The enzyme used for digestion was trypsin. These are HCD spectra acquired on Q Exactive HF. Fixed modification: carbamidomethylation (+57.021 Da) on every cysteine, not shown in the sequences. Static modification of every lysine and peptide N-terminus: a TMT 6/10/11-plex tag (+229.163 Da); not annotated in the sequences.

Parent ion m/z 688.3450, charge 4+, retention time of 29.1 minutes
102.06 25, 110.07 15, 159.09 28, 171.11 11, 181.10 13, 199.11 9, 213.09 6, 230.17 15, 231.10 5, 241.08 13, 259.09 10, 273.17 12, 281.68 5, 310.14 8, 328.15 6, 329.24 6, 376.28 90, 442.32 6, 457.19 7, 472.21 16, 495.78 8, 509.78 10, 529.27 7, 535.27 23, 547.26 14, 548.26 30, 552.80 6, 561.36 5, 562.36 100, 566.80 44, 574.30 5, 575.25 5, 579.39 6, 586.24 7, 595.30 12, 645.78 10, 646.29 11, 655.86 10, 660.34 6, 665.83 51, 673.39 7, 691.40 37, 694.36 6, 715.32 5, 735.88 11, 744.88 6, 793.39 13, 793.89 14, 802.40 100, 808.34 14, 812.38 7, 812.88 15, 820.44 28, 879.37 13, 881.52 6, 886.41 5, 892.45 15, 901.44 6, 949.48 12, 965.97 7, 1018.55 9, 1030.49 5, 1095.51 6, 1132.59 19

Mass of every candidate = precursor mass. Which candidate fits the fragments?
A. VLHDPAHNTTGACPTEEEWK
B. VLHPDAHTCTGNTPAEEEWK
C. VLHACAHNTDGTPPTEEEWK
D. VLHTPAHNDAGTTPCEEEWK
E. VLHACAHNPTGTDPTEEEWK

VLHACAHNPTGTDPTEEEWK, listed as E.

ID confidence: 99%
Marked peaks: imm(E) 102.06, imm(H) 110.07, imm(W) 159.09, PT-CO internal 171.11, PT-H2O internal 181.10, PT internal 199.11, DP internal 213.09, tag ion 230.17, TE internal 231.10, EE-H2O internal 241.08, EE internal 259.09, y(2)-NH3++ 273.17, y(2)++ 281.68, PTE-H2O internal 310.14, PTE internal 328.15, b(1) 329.24, y(1) 376.28, b(2) 442.32, PTGTD internal 472.21, b(7)++ 509.78, b(13)+++ 535.27, y(2) 562.36, b(8)++ 566.80, y(7)++ 574.30, b(3) 579.39, PTEEE internal 586.24, y(3)-H2O 673.39, y(3) 691.40, b(11)++ 694.36, b(12)-H2O++ 735.88, b(12)++ 744.88, b(13)-H2O++ 793.39, b(13)-NH3++ 793.89, b(13)++ 802.40, y(4) 820.44, b(15)-H2O++ 892.45, b(15)++ 901.44, y(5) 949.48, b(16)++ 965.97, b(7) 1018.55, b(17)++ 1030.49, b(8) 1132.59